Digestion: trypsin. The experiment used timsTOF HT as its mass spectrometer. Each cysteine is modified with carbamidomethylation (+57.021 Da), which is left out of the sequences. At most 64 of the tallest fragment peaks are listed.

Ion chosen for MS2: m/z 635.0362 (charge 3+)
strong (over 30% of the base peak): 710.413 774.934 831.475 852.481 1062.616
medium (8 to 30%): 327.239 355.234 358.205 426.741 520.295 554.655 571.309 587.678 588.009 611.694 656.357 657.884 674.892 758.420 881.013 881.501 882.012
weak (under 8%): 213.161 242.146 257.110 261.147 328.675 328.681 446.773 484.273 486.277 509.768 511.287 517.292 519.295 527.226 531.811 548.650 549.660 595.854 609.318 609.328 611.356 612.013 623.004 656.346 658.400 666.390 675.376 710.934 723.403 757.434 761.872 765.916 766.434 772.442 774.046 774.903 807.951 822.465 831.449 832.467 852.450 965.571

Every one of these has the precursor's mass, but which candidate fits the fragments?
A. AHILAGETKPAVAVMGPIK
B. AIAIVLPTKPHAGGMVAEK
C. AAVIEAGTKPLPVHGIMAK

C, which is AAVIEAGTKPLPVHGIMAK. For the b and y ions, the match counts are 2 for A, 0 for B and 17 for C.

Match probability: 99%
Ions assigned: 519.295 [y(5)]; 656.357 [y(6)]; 328.681 [y(6)^2]; 852.481 [y(8)]; 426.741 [y(8)^2]; 965.571 [y(9)]; 1062.616 [y(10)]; 531.811 [y(10)^2]; 595.854 [y(11)^2]; 674.892 [y(13)^2]; 710.413 [y(14)^2]; 774.934 [y(15)^2]; 831.475 [y(16)^2]; 554.655 [y(16)^3]; 881.013 [y(17)^2]; 587.678 [y(17)^3]; 611.356 [y(18)^3]; 242.146 [b(3)]; 355.234 [b(4)]; 484.273 [b(5)]; 666.390 [y(13)-NH3^2]; 765.916 [y(15)-H2O^2]; 822.465 [y(16)-H2O^2]; 327.239 [a(4)]; 213.161 [VI internal]; 588.009 [y(17)^3 iso1]